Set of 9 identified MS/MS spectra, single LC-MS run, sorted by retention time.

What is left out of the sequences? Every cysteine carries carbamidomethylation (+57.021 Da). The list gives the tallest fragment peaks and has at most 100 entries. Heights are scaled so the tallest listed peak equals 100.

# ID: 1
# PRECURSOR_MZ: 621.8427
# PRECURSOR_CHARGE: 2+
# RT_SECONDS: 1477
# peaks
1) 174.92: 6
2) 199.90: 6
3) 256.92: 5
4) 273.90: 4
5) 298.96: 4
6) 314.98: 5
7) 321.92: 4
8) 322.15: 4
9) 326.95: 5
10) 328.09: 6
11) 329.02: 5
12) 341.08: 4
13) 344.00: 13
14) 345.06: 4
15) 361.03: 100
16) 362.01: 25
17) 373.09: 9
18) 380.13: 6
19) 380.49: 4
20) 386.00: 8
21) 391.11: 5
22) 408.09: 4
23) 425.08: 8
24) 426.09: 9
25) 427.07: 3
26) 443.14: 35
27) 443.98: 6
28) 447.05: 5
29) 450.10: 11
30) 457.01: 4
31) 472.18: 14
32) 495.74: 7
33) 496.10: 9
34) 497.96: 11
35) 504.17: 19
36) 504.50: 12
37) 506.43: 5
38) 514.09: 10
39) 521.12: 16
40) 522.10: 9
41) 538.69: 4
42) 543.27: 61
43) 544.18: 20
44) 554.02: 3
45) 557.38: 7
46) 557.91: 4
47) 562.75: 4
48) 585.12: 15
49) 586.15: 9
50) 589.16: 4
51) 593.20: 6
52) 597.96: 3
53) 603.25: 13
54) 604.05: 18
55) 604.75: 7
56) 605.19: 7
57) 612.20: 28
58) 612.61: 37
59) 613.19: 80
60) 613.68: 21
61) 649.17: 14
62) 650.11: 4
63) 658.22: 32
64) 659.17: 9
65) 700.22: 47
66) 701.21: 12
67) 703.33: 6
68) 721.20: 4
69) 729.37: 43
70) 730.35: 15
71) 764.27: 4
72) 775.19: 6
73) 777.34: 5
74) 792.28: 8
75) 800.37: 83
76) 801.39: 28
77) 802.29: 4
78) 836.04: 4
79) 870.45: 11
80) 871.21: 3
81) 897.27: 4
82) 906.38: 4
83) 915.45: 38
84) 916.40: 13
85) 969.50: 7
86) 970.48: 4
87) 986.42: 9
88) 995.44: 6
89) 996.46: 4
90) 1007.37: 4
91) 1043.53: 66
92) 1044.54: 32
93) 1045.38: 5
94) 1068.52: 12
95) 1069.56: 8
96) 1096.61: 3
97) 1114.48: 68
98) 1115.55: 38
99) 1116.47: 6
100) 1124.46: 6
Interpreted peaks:
ion	m/z
y8	800.37
precursor-18^2	613.19
y12	1114.48
y11	1043.53
y5	543.27
b8	700.22
y7	729.37
y12 13C	1115.55
y9	915.45
b5	443.14
y6	658.22
y11 13C	1044.54
y8 13C	801.39
y5 13C	544.18
y7 13C	730.35
b7	585.12
y4	472.18
y9 13C	916.40
b8 13C	701.21
b12	1068.52
b10	870.45
b6	514.09
y10	986.42
b5-17	426.09
y6 13C	659.17
b6-18	496.10
y3	373.09
b5-18	425.08
b12 13C	1069.56
b4	328.09
b5 13C	443.98
b5-17 13C	427.07
Likeliest peptide: KAGADAADAVVVR 99%

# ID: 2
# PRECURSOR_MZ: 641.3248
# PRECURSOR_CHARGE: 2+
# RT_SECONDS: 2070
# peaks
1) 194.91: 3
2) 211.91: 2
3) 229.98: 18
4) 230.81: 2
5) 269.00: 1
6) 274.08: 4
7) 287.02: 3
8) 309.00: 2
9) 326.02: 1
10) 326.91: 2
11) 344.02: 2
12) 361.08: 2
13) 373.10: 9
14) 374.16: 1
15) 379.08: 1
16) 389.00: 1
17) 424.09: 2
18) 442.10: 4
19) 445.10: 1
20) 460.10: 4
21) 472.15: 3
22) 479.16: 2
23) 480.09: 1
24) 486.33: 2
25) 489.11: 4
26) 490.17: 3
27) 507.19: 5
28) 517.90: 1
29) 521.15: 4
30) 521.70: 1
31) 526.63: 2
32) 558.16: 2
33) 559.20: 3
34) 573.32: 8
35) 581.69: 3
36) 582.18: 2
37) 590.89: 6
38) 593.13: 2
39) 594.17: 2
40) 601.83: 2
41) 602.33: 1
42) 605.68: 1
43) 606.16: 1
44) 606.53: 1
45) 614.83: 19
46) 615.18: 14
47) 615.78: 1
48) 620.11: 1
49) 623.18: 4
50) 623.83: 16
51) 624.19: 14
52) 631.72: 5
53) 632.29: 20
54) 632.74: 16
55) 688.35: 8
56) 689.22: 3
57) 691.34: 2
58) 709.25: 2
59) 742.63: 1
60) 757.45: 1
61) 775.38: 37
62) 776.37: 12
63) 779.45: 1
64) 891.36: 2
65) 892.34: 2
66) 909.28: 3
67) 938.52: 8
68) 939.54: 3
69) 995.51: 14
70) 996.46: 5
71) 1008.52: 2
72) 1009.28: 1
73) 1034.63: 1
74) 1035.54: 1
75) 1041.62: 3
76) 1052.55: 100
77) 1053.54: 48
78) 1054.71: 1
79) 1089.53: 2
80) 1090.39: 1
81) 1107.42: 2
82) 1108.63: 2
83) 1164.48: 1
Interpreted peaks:
ion	m/z
y10	1052.55
y10 13C	1053.54
y7	775.38
precursor-18^2	632.29
b2	229.98
y9	995.51
y7 13C	776.37
y3	373.10
y6	688.35
y5	573.32
y8	938.52
y11^2	590.89
y9 13C	996.46
b5	507.19
y2	274.08
b5-18	489.11
b3	287.02
y8 13C	939.54
b9	909.28
y6 13C	689.22
y4	486.33
a5	479.16
b4	344.02
b10	1008.52
b11	1107.42
b6	594.17
y3 13C	374.16
Likeliest peptide: TQGGYSDSIVVR 99%

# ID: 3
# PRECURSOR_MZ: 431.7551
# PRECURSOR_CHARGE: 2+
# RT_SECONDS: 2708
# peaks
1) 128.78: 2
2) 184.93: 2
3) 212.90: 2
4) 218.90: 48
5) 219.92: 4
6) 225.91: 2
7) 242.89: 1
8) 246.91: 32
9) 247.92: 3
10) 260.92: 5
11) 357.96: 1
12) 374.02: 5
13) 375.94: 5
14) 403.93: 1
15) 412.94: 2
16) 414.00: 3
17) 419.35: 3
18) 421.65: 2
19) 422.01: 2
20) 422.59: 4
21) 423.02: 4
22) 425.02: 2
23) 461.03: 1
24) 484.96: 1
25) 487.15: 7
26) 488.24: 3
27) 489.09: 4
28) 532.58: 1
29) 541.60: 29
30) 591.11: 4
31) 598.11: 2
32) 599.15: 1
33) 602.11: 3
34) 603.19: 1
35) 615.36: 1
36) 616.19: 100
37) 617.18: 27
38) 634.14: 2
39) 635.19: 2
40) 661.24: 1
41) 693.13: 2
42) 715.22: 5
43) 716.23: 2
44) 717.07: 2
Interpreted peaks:
ion	m/z
y5	616.19
a2	218.90
b2	246.91
y5 13C	617.18
y4	487.15
y3	374.02
y2	260.92
y6	715.22
b3	375.94
precursor-18^2	422.59
b4	489.09
b5	602.11
y4 13C	488.24
b5 13C	603.19
Likeliest peptide: FVELLNK 99%

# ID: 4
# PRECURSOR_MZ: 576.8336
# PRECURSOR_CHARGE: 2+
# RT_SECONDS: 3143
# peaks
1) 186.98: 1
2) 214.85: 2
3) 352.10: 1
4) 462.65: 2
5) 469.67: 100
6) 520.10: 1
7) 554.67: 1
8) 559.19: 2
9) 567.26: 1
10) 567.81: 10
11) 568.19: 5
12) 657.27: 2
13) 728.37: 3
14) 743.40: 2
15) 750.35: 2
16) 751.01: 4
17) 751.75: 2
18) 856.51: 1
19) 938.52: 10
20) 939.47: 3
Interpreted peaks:
ion	m/z
y9^2	469.67
y9	938.52
precursor-18^2	567.81
y9 13C	939.47
y7	728.37
b2	214.85
y6	657.27
Likeliest peptide: LTPLADLNAPK 90%

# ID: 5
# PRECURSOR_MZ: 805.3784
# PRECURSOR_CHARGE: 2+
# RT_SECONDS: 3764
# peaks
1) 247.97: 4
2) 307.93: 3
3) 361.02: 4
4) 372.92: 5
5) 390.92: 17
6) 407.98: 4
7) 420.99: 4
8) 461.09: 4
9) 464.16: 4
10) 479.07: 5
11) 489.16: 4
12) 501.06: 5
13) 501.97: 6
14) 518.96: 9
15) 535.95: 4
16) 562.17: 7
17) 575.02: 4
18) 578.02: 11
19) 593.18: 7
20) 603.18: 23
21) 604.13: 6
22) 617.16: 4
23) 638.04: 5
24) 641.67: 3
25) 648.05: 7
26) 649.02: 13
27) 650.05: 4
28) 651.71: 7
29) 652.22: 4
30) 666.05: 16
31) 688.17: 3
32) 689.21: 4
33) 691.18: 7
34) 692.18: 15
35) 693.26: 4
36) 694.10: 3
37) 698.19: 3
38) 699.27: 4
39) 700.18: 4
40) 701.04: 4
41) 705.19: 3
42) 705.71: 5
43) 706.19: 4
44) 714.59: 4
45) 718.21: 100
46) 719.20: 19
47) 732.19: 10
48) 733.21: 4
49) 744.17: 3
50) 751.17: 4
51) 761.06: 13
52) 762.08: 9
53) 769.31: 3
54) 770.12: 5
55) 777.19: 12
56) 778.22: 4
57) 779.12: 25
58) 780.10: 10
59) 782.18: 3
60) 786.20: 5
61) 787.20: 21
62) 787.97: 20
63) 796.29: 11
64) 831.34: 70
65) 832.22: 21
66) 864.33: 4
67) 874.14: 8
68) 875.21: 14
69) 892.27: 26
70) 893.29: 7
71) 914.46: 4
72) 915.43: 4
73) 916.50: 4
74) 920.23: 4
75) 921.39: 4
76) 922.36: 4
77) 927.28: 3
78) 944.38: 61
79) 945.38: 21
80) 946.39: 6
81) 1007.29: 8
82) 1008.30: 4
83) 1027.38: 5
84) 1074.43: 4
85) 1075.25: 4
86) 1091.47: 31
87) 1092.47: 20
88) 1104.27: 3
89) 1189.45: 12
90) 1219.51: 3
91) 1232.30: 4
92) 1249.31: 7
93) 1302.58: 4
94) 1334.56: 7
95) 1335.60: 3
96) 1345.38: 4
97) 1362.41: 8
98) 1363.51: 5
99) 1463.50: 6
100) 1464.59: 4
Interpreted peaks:
ion	m/z
y6	718.21
y7	831.34
y8	944.38
y9	1091.47
b7	892.27
b6	779.12
y5	603.18
y7 13C	832.22
y8 13C	945.38
y9 13C	1092.47
y6 13C	719.20
b3	390.92
b5	666.05
b7-17	875.21
b5-17	649.02
b6-18	761.06
precursor-18^2	796.29
b6 13C	780.10
b4	518.96
b7-18	874.14
b8	1007.29
b11	1362.41
b7 13C	893.29
y11	1334.56
b10	1249.31
b5-18	648.05
b12	1463.50
y5 13C	604.13
b4-17	501.97
a5	638.04
b11 13C	1363.51
b4-18	501.06
b3-18	372.92
b10-17	1232.30
y3	361.02
a6	751.17
y6-18	700.18
b11-17	1345.38
y4	489.16
b8 13C	1008.30
y9-17	1074.43
b12 13C	1464.59
b5-17 13C	650.05
b9-17	1104.27
y11 13C	1335.60
y10	1219.51
Likeliest peptide: CDDQFLIDNQITK 99%

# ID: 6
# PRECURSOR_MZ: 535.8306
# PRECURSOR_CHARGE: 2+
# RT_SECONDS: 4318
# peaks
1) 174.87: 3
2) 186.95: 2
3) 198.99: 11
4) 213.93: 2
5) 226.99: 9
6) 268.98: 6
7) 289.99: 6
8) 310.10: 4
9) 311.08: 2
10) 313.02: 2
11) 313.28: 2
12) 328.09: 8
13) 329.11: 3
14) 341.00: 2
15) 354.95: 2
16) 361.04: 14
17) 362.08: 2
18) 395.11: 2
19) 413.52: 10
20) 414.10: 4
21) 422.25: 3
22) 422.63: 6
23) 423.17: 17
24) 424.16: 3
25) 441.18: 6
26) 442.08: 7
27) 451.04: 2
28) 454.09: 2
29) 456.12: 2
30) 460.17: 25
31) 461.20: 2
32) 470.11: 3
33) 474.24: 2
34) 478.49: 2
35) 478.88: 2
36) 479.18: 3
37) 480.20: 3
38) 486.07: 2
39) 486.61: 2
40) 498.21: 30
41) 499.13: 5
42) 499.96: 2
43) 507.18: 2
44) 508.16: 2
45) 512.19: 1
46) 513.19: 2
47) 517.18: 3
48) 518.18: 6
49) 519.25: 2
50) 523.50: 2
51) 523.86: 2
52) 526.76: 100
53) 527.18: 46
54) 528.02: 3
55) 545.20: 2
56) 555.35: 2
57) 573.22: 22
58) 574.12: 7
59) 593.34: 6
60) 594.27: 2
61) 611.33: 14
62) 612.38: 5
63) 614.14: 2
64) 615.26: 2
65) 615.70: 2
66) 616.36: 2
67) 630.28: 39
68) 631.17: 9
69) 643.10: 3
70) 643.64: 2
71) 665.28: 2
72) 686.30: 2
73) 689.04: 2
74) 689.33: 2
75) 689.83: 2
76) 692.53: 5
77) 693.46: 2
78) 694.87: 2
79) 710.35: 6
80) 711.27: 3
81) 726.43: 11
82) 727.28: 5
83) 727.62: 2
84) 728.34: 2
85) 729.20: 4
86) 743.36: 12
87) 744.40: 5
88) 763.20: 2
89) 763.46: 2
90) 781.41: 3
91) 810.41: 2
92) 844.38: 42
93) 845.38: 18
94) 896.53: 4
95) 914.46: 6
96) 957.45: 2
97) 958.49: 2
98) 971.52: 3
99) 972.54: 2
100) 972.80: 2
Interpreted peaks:
ion	m/z
precursor-18^2	526.76
y8	844.38
y6	630.28
b5	498.21
y4	460.17
y5	573.22
y8 13C	845.38
b4-18	423.17
b6	611.33
y3	361.04
y7	743.36
a2	198.99
y6 13C	631.17
b2	226.99
b3	328.09
y5 13C	574.12
b7	710.35
b6-18	593.34
b4	441.18
y2	289.99
y8^2	422.63
b5 13C	499.13
b6 13C	612.38
y7 13C	744.40
b3-18	310.10
b9	896.53
b5-18	480.20
b8	781.41
b4-18 13C	424.16
b7 13C	711.27
y9^2	479.18
y3 13C	362.08
y4 13C	461.20
b6-18 13C	594.27
b8-18	763.46
Likeliest peptide: LLTLGLVADR 99%

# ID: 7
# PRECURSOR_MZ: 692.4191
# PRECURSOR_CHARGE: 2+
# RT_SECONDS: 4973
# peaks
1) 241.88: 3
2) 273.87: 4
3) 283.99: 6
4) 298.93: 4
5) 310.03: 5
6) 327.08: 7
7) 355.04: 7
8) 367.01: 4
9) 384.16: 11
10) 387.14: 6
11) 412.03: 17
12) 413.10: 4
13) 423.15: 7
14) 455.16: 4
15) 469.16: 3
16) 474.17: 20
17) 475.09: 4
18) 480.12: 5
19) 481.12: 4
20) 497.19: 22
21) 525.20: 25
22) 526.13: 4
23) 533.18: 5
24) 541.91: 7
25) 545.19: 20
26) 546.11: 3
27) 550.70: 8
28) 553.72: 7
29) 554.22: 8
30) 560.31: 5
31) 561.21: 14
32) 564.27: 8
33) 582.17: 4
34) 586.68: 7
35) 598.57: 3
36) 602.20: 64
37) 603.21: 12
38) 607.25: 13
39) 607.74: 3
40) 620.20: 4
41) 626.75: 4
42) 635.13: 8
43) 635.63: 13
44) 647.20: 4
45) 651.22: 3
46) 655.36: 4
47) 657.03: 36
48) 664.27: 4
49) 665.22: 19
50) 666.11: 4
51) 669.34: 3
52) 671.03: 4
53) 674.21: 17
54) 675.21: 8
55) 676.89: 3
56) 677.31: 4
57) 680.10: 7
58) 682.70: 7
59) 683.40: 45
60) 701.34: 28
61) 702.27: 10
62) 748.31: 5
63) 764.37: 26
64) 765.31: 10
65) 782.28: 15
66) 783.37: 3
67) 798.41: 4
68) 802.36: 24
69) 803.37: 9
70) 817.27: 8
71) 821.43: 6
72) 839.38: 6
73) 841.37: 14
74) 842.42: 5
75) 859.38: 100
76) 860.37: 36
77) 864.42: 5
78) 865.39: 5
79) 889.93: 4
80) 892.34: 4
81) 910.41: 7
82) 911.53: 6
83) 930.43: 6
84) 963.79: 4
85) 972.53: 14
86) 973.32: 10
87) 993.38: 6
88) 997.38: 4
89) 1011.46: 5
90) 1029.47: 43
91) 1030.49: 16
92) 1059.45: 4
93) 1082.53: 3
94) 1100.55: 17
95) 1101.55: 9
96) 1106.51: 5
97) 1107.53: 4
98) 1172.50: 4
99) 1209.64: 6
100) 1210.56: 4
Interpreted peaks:
ion	m/z
y9	859.38
y6	602.20
precursor-18^2	683.40
y11	1029.47
y9 13C	860.37
y7	701.34
b9-18	764.37
b6	525.20
y8	802.36
a6	497.19
y4	474.17
y5	545.19
b8-18	665.22
y12	1100.55
b5	412.03
y11 13C	1030.49
b9	782.28
y9-18	841.37
y10	972.53
y13^2	607.25
y6 13C	603.21
a5	384.16
y7 13C	702.27
b9-18 13C	765.31
y12 13C	1101.55
y8 13C	803.37
a7	554.22
y12^2	550.70
b7-18	564.27
b4	355.04
a4	327.08
b11	910.41
b10-18	821.43
y3	387.14
b3	283.99
b10	839.38
b14	1209.64
y11-18	1011.46
b12	997.38
y4 13C	475.09
b6 13C	526.13
b11-18	892.34
b8-18 13C	666.11
b7	582.17
b14 13C	1210.56
b5 13C	413.10
b9 13C	783.37
y5 13C	546.11
Likeliest peptide: IGIAGLGTVGASLVR 99%

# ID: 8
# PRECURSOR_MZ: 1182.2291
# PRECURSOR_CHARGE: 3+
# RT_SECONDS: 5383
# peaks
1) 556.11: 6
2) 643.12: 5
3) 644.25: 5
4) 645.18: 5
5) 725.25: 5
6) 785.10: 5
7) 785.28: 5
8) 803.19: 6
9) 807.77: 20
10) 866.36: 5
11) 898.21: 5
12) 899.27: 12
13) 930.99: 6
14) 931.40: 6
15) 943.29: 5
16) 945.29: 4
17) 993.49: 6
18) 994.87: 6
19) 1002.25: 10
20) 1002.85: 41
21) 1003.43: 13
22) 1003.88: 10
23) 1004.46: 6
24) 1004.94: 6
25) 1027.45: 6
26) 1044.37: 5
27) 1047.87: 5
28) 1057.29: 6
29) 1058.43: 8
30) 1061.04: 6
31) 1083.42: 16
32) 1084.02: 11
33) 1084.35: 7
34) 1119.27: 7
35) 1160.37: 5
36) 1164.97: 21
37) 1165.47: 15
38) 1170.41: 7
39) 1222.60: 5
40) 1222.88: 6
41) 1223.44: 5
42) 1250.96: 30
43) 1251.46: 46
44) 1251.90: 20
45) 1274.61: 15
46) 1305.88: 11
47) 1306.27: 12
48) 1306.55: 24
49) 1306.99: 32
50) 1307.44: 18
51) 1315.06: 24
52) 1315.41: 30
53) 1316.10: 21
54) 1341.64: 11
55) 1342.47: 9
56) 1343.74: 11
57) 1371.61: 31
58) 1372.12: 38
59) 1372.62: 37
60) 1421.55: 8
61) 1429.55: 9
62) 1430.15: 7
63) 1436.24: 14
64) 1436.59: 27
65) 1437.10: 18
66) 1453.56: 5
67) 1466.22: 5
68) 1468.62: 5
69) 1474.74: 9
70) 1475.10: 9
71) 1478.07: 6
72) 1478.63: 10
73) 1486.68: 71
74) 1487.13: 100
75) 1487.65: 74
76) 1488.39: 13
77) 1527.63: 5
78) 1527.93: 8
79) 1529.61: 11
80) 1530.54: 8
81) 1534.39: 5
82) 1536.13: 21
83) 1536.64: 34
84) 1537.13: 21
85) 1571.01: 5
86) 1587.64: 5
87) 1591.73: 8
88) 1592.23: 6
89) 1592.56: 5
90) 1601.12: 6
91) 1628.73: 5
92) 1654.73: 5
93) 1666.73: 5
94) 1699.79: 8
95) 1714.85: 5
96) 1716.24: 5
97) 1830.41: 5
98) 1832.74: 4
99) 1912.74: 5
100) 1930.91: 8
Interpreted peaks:
ion	m/z
y27^2	1487.13
y14	1486.68
y23^2	1251.46
y25^2	1372.12
y13-17	1372.62
y28^2	1536.64
y24^2	1315.41
b14	1436.59
y12	1274.61
y21^2	1165.47
y26^2	1436.24
y24-18^2	1306.27
y20^2	1084.02
b18	1930.91
b26^2	1421.55
b32^2	1699.79
b8	803.19
b10-17	1027.45
y17^2	930.99
b8-18	785.28
y14-18	1468.62
b10	1044.37
y22^2	1222.60
b16-18	1666.73
b30^2	1628.73
y8	866.36
Likeliest peptide: SGNSQVTEIQGDYGTFFVKPDGSYTYVLSDAAK 99%

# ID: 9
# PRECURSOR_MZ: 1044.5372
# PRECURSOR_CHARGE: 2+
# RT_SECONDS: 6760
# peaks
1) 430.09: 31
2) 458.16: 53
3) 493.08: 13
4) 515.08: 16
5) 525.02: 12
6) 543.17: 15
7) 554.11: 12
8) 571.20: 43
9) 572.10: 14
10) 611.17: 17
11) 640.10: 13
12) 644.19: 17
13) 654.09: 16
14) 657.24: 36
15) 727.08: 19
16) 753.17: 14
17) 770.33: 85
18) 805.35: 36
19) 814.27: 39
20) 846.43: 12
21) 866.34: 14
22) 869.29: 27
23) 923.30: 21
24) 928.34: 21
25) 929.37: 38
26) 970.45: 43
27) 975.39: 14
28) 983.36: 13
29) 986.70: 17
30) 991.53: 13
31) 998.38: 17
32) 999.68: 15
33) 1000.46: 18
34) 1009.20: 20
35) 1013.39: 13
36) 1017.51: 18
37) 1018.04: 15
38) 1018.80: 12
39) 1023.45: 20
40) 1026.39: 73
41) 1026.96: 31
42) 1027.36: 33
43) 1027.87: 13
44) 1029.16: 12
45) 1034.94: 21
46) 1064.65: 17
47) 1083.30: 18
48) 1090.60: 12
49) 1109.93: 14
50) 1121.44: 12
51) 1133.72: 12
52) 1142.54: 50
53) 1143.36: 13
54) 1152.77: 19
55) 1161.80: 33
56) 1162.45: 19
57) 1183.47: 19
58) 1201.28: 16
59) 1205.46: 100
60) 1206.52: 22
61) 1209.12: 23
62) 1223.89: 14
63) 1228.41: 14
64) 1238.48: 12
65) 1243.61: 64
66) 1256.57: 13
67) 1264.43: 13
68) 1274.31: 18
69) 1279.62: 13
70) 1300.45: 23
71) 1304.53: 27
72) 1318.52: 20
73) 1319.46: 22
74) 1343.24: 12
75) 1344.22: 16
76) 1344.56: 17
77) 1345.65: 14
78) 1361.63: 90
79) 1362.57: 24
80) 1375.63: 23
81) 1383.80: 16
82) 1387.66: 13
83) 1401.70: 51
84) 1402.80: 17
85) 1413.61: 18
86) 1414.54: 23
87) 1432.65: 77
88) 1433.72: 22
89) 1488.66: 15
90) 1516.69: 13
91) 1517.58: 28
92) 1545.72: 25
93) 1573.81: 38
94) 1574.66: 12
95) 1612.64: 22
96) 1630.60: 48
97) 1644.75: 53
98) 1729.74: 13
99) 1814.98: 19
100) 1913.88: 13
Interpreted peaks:
ion	m/z
y11	1205.46
y13	1361.63
y14	1432.65
y7	805.35
y4	430.09
a15	1517.58
y12	1304.53
y15	1545.72
y13 13C	1362.57
y14 13C	1433.72
y11 13C	1206.52
b10	998.38
y13-17	1344.56
a5	515.08
b5 or y5	543.17
y13-17 13C	1345.65
y9	975.39
b9-17	866.34
b19	1913.88
b17	1729.74
y10	1090.60
Likeliest peptide: IEGENLAGVDDAVDFIAALR 99%

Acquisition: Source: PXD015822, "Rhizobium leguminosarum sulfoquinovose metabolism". Derived from Rhizobium cf. leguminosarum. Sample details: material: whole cell lysate; treatment: sulfoquinovose. Protein cleavage by trypsin. Setup: LTQ Orbitrap Elite, CID. Fragment masses are of low resolution, good to about 0.5 m/z.